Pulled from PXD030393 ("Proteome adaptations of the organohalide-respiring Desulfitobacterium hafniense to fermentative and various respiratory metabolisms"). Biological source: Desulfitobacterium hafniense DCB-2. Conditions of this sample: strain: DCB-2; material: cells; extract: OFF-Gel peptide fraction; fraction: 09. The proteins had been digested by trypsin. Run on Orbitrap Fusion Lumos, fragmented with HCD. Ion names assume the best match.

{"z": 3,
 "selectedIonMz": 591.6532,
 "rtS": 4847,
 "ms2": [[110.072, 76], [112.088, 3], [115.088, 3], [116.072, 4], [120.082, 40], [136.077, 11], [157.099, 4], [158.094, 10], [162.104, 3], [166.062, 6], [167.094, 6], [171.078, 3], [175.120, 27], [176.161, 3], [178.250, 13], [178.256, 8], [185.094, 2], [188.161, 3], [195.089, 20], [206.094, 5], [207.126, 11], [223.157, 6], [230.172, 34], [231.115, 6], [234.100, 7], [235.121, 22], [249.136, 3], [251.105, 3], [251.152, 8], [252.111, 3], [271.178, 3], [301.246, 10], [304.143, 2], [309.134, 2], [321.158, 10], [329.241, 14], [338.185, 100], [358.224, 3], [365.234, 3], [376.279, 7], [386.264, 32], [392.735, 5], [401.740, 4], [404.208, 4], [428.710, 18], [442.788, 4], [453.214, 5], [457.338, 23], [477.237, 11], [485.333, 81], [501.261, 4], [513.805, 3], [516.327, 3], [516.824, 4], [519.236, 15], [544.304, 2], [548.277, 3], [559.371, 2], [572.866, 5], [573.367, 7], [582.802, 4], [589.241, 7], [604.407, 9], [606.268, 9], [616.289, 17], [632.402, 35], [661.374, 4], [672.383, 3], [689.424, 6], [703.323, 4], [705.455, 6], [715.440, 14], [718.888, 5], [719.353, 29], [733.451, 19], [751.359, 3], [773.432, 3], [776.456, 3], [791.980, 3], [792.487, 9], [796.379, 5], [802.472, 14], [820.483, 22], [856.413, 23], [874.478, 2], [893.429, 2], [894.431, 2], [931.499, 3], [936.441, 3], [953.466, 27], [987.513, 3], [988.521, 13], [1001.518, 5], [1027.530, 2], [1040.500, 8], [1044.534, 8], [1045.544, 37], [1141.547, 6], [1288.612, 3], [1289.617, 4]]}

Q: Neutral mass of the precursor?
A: The neutral mass is 1771.938 Da, from (m/z − 1.00728) × 3.

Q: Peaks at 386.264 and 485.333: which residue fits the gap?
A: Delta = 99.069; match: valine (V) (residue mass 99.068).

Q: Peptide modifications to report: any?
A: Yes, the peptide has a TMT 6/10/11-plex tag on the N-terminus and oxidation on H10.

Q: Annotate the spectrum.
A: y2 338.185, b3 485.333, immonium H 110.072, immonium F 120.082, b4 632.402, tag ion 230.172, b2 386.264, y5 719.353, y7 953.466, y1 175.120, a3 457.338, y6 856.413, b6 820.483, internal PH 235.121, b5 733.451, y6++ 428.710, internal PHLH[+15.9949]D 616.289, internal HLH[+15.9949]D 519.236, b6-H2O 802.472, b1 329.241, b5-H2O 715.440, y7++ 477.237, immonium Y 136.077, internal PH-CO 207.126, a1 301.246, y2-NH3 321.158, y1-NH3 158.094, a6 792.487, y4 606.268, a4 604.407, y8 1040.500, internal HL 251.152, y4-NH3 589.241, internal HL-CO 223.157, y9 1141.547, a5 705.455, y3 453.214, y10 iso1 1289.617, internal GV 157.099, internal HLH[+15.9949] 404.208, internal PHLH[+15.9949] 501.261, y10 1288.612, y7-NH3 936.441, immonium R-NH3 112.088, internal SP 185.094

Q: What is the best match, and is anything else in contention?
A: [+229.1629]-VGVFTSPHLH[+15.9949]DYR
How sure: highly likely

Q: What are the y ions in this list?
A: y1, y2, y3, y4, y5, y6, y7, y8, y9 and y10.

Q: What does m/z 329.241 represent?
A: The peak at m/z 329.241 comes from b1, that is, the first residue (V), charge 1+.